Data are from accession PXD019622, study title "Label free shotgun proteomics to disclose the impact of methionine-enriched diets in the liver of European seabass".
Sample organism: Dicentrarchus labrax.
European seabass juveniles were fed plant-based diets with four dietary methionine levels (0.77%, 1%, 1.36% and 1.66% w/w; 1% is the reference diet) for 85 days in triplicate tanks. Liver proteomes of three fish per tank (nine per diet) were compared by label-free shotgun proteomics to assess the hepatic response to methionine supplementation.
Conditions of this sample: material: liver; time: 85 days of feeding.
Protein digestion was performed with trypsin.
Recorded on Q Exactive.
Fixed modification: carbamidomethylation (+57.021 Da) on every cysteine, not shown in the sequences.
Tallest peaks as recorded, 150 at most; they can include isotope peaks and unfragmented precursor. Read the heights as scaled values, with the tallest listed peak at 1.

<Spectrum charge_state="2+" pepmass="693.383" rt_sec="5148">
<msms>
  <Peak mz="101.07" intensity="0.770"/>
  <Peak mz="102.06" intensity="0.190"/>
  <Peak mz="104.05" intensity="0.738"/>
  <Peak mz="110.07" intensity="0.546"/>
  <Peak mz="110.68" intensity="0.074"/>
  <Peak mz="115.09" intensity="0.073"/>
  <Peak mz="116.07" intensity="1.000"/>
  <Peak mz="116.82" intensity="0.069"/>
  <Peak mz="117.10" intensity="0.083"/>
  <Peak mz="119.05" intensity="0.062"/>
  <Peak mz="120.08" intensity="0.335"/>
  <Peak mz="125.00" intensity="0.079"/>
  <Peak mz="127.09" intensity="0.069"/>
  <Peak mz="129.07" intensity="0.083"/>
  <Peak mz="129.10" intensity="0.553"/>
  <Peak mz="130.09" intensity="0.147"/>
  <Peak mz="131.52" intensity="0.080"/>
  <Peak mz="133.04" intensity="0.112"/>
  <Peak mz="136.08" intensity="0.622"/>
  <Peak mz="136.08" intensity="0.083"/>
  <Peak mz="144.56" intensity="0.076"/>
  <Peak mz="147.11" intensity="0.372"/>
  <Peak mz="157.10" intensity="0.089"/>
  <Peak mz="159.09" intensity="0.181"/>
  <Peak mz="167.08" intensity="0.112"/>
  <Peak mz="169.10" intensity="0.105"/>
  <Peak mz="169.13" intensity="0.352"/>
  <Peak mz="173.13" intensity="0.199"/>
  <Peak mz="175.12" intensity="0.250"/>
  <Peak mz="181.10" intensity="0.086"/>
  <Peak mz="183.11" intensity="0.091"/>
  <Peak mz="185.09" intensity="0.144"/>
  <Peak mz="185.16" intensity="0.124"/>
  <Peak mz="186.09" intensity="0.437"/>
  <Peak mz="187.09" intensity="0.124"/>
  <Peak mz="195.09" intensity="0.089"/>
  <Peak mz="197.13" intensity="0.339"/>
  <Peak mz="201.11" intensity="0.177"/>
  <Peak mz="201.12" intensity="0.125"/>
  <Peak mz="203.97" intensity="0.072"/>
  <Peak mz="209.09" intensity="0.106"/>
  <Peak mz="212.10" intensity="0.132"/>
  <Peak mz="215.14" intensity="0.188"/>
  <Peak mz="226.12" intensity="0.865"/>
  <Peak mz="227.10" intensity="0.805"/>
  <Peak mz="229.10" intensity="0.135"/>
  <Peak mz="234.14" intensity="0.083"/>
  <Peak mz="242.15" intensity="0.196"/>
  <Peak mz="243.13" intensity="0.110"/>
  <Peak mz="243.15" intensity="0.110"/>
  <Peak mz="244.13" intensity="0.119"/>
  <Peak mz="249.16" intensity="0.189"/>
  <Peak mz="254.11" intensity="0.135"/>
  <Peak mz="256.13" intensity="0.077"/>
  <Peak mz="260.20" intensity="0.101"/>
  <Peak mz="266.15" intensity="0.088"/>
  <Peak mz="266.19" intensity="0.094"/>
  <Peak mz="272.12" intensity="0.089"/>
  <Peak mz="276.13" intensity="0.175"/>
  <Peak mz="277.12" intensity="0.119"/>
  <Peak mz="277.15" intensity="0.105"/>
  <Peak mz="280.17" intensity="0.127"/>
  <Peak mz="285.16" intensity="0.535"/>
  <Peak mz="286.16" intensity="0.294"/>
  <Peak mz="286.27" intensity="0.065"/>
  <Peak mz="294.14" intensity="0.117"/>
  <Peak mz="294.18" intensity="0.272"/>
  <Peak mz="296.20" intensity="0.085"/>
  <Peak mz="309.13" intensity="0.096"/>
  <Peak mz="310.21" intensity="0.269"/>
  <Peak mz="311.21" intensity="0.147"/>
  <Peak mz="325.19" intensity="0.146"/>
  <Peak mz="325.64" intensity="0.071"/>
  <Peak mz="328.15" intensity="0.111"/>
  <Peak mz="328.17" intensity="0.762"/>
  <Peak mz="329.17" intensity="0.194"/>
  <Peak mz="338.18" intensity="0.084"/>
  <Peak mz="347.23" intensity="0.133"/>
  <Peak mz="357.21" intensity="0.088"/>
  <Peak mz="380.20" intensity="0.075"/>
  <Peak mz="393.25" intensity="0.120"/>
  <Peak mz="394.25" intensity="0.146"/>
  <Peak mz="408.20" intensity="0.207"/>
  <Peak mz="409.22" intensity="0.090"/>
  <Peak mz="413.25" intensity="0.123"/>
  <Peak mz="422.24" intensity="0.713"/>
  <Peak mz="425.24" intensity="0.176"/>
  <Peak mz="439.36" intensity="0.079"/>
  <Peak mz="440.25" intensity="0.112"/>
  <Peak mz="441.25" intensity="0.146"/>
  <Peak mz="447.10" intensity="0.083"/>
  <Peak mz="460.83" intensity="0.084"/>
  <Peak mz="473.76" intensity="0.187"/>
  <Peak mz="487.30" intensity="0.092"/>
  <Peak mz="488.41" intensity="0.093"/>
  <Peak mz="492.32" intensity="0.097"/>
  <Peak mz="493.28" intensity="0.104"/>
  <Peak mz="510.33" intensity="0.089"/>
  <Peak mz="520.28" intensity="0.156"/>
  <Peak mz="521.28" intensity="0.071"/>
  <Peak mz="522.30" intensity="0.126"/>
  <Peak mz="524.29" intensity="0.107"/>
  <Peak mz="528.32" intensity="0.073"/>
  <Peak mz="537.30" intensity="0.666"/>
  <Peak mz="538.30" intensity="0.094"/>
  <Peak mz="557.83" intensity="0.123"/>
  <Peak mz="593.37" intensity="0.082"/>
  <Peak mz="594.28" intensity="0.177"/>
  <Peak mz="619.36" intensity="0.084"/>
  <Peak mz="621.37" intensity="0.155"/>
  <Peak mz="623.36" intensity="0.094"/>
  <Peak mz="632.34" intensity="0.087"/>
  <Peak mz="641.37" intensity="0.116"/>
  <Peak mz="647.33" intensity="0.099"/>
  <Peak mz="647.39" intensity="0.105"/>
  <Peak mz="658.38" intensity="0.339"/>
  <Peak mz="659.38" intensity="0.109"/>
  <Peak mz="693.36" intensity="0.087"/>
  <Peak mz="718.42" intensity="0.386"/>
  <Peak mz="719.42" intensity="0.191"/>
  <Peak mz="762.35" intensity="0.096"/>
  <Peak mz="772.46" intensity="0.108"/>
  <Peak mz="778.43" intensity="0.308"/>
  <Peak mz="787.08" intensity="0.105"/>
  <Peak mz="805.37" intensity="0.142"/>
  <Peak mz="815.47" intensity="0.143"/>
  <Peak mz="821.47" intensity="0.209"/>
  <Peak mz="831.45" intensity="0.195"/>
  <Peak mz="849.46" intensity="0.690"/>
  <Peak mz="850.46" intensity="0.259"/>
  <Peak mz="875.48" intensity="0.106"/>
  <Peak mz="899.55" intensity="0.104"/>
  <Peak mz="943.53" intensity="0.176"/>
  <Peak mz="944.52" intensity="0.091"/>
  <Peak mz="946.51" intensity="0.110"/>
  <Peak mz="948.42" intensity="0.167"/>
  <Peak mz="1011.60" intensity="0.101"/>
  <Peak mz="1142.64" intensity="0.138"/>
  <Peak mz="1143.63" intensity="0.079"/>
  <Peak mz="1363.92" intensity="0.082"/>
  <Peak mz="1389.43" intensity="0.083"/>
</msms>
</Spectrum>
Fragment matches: 116.07: y1, 244.13: y2, 440.25: y4, 537.30: y5, 229.10: b2, 328.17: b3, 441.25: b4, 641.37: b6, 778.43: b7, 849.46: b8, 425.24: b8++, 946.51: b9, 473.76: b9++, 1142.64: b11, 226.12: y2-H2O, 227.10: y2-NH3, 325.19: y3-H2O, 422.24: y4-H2O, 520.28: y5-NH3, 524.29: b5-H2O, 623.36: b6-H2O, 831.45: b8-H2O, 201.11: a2, 413.25: a4, 821.47: a8, 266.15: APP internal, 294.18: PPV internal, 310.21: PVI internal, 338.18: TVH internal, 409.22: TVHA internal, 510.33: PVITV internal, 647.39: PVITVH internal, 101.07: immonium Q, 104.05: immonium M, 110.07: immonium H, 329.17: b3 M+1, 521.28: y5-NH3 M+1, 538.30: y5 M+1, 850.46: b8 M+1
Suggested sequence: MPVITVHAPPVQP (0.98)
Bonds covered: 9 of 12
Order not fixed by the main ion series: M1-P2, T5-V6, P10-V11